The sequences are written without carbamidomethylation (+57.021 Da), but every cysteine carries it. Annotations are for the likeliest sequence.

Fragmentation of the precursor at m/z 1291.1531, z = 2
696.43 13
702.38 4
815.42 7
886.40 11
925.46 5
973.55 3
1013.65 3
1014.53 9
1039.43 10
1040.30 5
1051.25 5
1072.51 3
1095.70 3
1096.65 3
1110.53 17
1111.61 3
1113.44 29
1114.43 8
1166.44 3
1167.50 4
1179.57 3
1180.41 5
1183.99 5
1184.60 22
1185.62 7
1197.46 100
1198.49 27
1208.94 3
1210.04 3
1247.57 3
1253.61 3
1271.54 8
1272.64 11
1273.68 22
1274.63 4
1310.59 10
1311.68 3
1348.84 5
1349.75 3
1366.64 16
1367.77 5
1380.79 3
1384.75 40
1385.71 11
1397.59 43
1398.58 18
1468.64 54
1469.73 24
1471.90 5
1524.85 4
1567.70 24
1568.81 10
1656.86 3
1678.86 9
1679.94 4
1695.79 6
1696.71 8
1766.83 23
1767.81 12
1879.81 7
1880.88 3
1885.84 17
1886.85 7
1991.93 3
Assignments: 1197.46 is y11; 1468.64 is y14; 1397.59 is y13; 1384.75 is b13; 1113.44 is b10; 1198.49 is y11 iso1; 1469.73 is y14 iso1; 1567.70 is y15; 1766.83 is y17; 1184.60 is b11; 1398.58 is y13 iso1; 1885.84 is b18; 1110.53 is y10; 1366.64 is b13-H2O; 696.43 is y6; 1767.81 is y17 iso1; 1385.71 is b13 iso1; 886.40 is b8; 1568.81 is y15 iso1; 1039.43 is y9; 1310.59 is y12; 1014.53 is b9; 1114.43 is b10 iso1; 1696.71 is y16 iso1; 1271.54 is b12; 1879.81 is y18; 1886.85 is b18 iso1; 1185.62 is b11 iso1; 815.42 is b7; 1695.79 is y16; 1040.30 is y9 iso1; 1180.41 is y11-NH3; 925.46 is y8; 1183.99 is y22 2+; 1167.50 is b11-NH3; 702.38 is b6; 1524.85 is b15-H2O; 1656.86 is b16; 1991.93 is y19-NH3; 1179.57 is y11-H2O; 1096.65 is b10-NH3; 1111.61 is y10 iso1; 1311.68 is y12 iso1; 1166.44 is b11-H2O; 1095.70 is b10-H2O; 1880.88 is y18 iso1; 1253.61 is b12-H2O
Interpretation: ITTKEEIAQVASISANNDSYIGEK (99%)
PTMs: none
Formula: C110H181N29O42
Calculated monoisotopic mass: 2580.2919 Da
Intensity explained: 87%
Backbone bonds with an ion: 13 of 23
Organism: Borreliella burgdorferi
Residues whose order the peaks leave open: I1-T2, T3-E6, N17-D18, S19-K24

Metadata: organism=Borreliella burgdorferi. Experimental condition: run type: fraction series; strain: B31-5A4; material: cell lysate; medium: BSK-II medium; extract: glycerol gradient 10-40% fraction; fraction: fraction 5. enzyme=trypsin. Setup: LTQ Orbitrap Velos, CID. Expect fragment mass errors of up to 0.5 m/z.